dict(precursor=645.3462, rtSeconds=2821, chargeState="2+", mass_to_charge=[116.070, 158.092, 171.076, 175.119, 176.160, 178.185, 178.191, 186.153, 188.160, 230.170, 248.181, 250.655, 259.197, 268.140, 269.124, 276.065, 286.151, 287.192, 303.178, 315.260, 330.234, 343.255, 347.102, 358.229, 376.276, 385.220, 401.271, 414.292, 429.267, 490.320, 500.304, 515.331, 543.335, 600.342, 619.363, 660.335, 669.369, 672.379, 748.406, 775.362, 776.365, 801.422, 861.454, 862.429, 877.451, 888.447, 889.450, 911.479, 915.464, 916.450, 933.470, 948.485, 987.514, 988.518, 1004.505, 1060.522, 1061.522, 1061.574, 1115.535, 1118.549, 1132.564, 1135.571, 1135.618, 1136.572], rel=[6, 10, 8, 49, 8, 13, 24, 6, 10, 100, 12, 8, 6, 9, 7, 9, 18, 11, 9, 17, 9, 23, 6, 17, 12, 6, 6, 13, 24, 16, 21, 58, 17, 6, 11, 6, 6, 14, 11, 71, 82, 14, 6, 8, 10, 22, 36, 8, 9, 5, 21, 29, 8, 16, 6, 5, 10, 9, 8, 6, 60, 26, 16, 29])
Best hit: [TMT6plex]-GAAAC[Carbamidomethyl]DLVQR
Assignment confidence: 99%
Precursor error: +1.4 ppm
Intensity explained: 40%
Bonds covered: 9 of 9
Protein match: Aldehyde dehydrogenase family 16 member A1 (ALDH16A1, Q8IZ83)
Interpreted peaks: 175.119 y1 +R, 303.178 y2 +Q, 515.331 y4 +LV, 287.192 b1 +[TMT6plex]-G, 358.229 b2 +A, 429.267 b3 +A, 500.304 b4 +A, 660.335 b5 +C[Carbamidomethyl], 775.362 b6 +D, 888.447 b7 +L, 987.514 b8 +V, 158.092 y1-NH3, 286.151 y2-NH3, 385.220 y3-NH3, 259.197 a1, 330.234 a2, 401.271 a3, 347.102 internal-AC[Carbamidomethyl]D, 230.170 tag ion
Likely co-fragmented peptide: [TMT6plex]-LAEEENK[TMT6plex] (2+, m/z 645.87): 376.276 y1, 414.292 b2, 490.320 y2, 543.335 b3, 619.363 y3, 672.379 b4, 748.406 y4, 801.422 b5, 877.451 y5, 915.464 b6, 948.485 y6

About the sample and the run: Organism: Homo sapiens. Protein cleavage by trypsin. Instrument and fragmentation method: Q Exactive, HCD.